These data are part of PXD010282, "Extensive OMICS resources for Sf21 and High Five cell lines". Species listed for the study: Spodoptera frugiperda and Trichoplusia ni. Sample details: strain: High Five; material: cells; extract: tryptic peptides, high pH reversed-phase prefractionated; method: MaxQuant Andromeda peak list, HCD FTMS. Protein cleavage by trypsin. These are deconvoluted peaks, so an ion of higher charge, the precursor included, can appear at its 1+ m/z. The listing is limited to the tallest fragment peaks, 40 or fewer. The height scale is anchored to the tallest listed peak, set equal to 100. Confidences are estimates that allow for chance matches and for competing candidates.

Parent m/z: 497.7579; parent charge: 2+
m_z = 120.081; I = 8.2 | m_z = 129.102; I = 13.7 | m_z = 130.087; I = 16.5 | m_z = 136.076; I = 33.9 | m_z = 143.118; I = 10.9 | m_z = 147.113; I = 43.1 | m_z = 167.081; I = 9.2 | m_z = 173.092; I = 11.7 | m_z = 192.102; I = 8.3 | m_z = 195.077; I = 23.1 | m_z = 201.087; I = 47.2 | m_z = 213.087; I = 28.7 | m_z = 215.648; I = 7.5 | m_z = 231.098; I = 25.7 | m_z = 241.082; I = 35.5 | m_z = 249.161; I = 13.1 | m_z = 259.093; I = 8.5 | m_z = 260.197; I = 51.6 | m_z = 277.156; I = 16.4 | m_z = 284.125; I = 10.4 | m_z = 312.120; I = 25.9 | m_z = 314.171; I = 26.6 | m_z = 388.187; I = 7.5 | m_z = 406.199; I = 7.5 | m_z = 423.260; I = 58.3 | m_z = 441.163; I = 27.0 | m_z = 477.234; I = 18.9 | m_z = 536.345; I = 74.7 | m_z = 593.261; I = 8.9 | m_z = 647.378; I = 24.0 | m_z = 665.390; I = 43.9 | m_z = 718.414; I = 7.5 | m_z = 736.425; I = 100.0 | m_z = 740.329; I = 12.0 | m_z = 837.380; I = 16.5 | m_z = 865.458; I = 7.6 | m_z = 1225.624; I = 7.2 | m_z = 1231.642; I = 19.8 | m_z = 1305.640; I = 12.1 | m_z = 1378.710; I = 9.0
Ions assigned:
129.102,y1-H2O
130.087,y1-NH3
136.076,imm. Y
147.113,y1
173.092,int. EA-CO
201.087,int. EA
231.098,a2
241.082,b2-H2O
249.161,int. IY-CO
259.093,b2
260.197,y2
277.156,int. IY
312.120,b3-H2O
314.171,int. AEI
388.187,int. EIY-H2O
406.199,int. EIY
423.260,y3
441.163,b4-H2O
477.234,int. AEIY
536.345,y4
647.378,y5-H2O
665.390,y5
718.414,y6-H2O
736.425,y6
Candidate: EEAEIYLK [uncertain] or EEAELYLK [uncertain]
Measured neutral mass: 993.501 Da